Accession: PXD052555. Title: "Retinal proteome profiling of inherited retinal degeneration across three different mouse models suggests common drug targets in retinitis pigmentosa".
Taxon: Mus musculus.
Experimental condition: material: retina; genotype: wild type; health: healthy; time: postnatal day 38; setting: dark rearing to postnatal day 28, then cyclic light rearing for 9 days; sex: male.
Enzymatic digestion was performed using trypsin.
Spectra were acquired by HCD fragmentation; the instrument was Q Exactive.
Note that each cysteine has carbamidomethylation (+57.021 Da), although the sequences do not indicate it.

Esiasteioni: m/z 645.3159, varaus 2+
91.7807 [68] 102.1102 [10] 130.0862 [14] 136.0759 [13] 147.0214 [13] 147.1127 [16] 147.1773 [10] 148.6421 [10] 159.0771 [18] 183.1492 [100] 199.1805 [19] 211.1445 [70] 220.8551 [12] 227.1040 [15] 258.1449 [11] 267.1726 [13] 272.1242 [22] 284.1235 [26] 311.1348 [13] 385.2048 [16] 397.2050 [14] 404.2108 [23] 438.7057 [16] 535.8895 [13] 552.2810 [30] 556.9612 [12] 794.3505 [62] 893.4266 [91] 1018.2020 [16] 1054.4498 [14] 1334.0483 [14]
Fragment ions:
130.09 → y1-17
147.11 → y1
159.08 → a2
183.15 → internal PI-28
211.14 → internal PI
258.14 → y2-18
284.12 → b3
397.21 → b4
404.21 → y4
552.28 → y11^2+
794.35 → y8
893.43 → y9
Candidate: DAPIVSSTDGAEK
Conf.: near certain
Mods: none
Chemical formula: C53H88N14O23
Share of listed intensity explained: 60%
Bonds covered: 6 of 12
From protein: Solute carrier family 25 member 33 (Slc25a33, Q3TZX3)
Species: Mus musculus
Precursor neutral mass: 1288.617 Da
Order not shown by the fragments: D1-A2, S6-D9, G10-E12